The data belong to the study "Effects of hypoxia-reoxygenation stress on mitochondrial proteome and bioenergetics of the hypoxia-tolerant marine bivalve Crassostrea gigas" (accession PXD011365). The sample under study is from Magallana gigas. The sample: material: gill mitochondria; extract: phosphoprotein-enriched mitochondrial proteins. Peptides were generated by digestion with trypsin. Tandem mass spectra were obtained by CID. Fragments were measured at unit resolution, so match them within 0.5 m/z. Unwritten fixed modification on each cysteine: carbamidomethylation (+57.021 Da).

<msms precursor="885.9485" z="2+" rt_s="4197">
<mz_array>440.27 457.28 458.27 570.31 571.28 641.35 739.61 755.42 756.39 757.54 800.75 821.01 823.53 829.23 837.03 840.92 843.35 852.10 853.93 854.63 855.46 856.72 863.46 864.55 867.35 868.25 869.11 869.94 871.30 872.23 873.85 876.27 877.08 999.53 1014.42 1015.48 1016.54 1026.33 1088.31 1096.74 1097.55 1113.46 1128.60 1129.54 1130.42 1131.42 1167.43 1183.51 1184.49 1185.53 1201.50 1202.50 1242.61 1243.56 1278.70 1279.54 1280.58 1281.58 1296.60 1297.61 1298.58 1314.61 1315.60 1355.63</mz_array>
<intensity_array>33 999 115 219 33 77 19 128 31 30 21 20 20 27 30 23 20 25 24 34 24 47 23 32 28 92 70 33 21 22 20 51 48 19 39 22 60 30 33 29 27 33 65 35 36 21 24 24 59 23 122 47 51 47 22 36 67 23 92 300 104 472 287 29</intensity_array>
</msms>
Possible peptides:
1. AVSSALNNCVNALPGQR, probability 0.99
Mods: only the fixed ones | Mass error: -1.0 ppm | Cleavages seen: 8 of 16 | Order not shown by the fragments: A1-A5, C9-V10, P14-R17
Marked peaks: y4-NH3 at 440.27, y4 at 457.28, y4 13C at 458.27, y5 at 570.31, y5 13C at 571.28, y6 at 641.35, y7 at 755.42, y7 13C at 756.39, b10-NH3 at 999.53, y9 at 1014.42, y9 13C at 1015.48, b10 at 1016.54, b11-NH3 at 1113.46, y10 at 1128.60, y10 13C at 1129.54, b11 at 1130.42, b11 13C at 1131.42, b12-H2O at 1183.51, b12-NH3 at 1184.49, b12-NH3 13C at 1185.53, b12 at 1201.50, b12 13C at 1202.50, y11 at 1242.61, y11 13C at 1243.56, b13-H2O at 1296.60, b13-NH3 at 1297.61, b13-NH3 13C at 1298.58, b13 at 1314.61, b13 13C at 1315.60, y12 at 1355.63